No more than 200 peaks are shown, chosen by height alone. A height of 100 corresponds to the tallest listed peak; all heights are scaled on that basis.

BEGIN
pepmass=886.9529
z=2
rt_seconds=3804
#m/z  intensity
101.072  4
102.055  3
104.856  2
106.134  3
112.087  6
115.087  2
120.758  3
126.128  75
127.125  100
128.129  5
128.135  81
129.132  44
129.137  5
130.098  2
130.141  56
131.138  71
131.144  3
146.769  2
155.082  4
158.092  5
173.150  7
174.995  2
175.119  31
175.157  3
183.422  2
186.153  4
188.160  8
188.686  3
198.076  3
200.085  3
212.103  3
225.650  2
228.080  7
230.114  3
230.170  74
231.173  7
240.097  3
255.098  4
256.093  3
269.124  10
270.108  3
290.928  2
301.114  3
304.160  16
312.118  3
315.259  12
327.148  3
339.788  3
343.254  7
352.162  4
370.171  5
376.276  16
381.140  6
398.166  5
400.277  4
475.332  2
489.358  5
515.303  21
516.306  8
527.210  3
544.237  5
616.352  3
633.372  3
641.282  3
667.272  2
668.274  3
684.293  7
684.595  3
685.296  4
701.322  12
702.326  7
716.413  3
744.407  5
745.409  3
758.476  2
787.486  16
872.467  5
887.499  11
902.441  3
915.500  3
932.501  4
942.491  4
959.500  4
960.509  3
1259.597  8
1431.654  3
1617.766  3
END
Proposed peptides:
1. (tmt)-LGDTQQSIPGNEER (prob. 99%)
PTMs: a TMT 6/10/11-plex tag on the N-terminus
Molecular formula: C70[13C]4H122N21[15N]O28
Theoretical neutral mass: 1771.8903 Da
Error: +0.5 ppm
Explained intensity: 78%
Bonds covered: 10 of 13
Protein match: E3 ubiquitin-protein ligase TRIM21 (TRIM21, P19474)
Protein positions: 311-324
Organism: Homo sapiens
Order not shown by the fragments: P9-E12
Fragment matches: {"101.072": "immonium Q", "102.055": "immonium E", "112.087": "immonium R-NH3", "126.128": "tag reporter", "127.125": "tag reporter", "128.129": "tag reporter", "128.135": "tag reporter", "129.132": "tag reporter", "129.137": "tag reporter", "130.141": "tag reporter", "131.138": "tag reporter", "131.144": "tag reporter", "158.092": "y1-NH3", "175.119": "y1", "230.170": "tag ion", "231.173": "tag ion iso1", "269.124": "internal-PGN", "301.114": "internal-GNE", "304.160": "y2", "315.259": "a1", "343.254": "b1", "398.166": "internal-PGNE", "400.277": "b2", "515.303": "b3", "516.306": "b3 iso1", "527.210": "internal-PGNEE", "616.352": "b4", "684.293": "y6-NH3", "685.296": "y6-NH3 iso1", "701.322": "y6", "702.326": "y6 iso1", "716.413": "a5", "744.407": "b5", "745.409": "b5 iso1", "872.467": "b6", "959.500": "b7", "960.509": "b7 iso1"}

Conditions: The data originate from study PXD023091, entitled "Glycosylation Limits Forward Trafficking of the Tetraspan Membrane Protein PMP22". The biological material was derived from Homo sapiens. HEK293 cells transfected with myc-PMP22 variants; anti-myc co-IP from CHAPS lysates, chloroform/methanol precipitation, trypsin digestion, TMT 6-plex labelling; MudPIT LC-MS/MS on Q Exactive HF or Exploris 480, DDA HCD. Sample conditions: strain: HEK293; material: cell lysate; treatment: anti-myc co-immunoprecipitation (PMP22 bait); extract: anti-myc immunoprecipitate; method: TMT 6-plex, MudPIT LC-MS/MS. The proteins underwent trypsin digestion. Tandem mass spectra were obtained by HCD.